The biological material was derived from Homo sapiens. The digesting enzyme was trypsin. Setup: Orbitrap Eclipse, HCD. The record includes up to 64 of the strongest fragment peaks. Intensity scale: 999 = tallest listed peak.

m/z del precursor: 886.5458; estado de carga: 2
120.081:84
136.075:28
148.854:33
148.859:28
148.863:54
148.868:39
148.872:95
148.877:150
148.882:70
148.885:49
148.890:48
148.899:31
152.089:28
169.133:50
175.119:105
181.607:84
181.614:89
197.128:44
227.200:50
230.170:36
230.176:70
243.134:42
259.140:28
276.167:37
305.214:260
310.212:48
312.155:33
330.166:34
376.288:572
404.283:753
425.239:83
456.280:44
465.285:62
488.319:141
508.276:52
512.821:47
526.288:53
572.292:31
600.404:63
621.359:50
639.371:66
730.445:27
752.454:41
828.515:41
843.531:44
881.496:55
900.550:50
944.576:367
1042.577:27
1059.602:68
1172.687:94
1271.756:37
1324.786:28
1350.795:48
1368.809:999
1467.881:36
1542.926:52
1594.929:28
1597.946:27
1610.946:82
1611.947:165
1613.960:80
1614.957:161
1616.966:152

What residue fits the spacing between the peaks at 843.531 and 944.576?
Measured gap 101.045 versus residue mass 101.048: a match to threonine (T).

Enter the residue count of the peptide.
The peptide is 13 residues long.

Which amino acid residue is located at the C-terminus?
R, arginine.

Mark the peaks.
169.133: internal PV-CO
175.119: y1
197.128: internal PV
243.134: internal IE
259.140: y2-NH3
276.167: y2
305.214: whole tag
310.212: internal PVL
312.155: internal LDT-H2O
330.166: internal LDT
376.288: a1
404.283: b1
425.239: internal PVLD
488.319: y4
526.288: internal PVLDT
600.404: b3
639.371: internal PVLDTL
730.445: y6
828.515: b5
843.531: y7
944.576: y8
1042.577: y9-NH3
1059.602: y9
1172.687: y10
1271.756: y11
1350.795: y12-H2O
1368.809: y12

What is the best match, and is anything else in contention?
  [TMTpro]-VPVLDTLIELVTR (confidence 0.99)